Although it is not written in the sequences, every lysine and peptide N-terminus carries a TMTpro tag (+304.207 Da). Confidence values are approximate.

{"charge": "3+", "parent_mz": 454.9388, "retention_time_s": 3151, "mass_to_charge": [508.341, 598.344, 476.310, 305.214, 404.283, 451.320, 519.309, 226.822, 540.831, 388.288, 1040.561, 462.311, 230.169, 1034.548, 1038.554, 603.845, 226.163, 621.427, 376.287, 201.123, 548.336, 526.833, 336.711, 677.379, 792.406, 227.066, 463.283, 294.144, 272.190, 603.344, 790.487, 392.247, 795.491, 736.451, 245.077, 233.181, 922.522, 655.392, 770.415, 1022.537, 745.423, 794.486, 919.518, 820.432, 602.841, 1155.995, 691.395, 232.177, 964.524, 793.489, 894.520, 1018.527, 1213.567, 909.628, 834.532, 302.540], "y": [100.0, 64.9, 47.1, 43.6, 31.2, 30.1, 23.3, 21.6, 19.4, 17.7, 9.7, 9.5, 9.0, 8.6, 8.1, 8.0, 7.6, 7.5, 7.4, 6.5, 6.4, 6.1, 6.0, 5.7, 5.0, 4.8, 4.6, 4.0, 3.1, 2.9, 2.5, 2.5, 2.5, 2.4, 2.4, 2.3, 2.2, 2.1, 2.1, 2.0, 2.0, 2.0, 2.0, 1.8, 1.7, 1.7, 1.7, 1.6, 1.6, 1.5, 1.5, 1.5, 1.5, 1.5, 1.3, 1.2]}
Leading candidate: SAIDEVIRR
ID confidence: highly likely
Modifications: only the fixed ones; Precursor mass error: -0.4 ppm; Protein match: Hypothetical abductin-like protein (Bd2372, Q6MKL6); Location: 282-290; Order taken from the database: I3-D4, V6-R9
Peak labels: 272.190 [y4++]; 336.711 [y5++ +E]; 392.247 [b1+ +S]; 463.283 [b2+ +A]; 691.395 [b4+ +ID]; 820.432 [b5+ +E]; 655.392 [y5-NH3+]; 770.415 [y6-NH3+]; 305.214 [cleaved tag]

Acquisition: The sample is from Bdellovibrio bacteriovorus HD100. Conditions of this sample: strain: HD100 and K-12 MG1655; material: cell pellet; genotype: wild type; medium: Ca/HEPES buffer. Protein cleavage by trypsin. Data were collected on Orbitrap Fusion Lumos.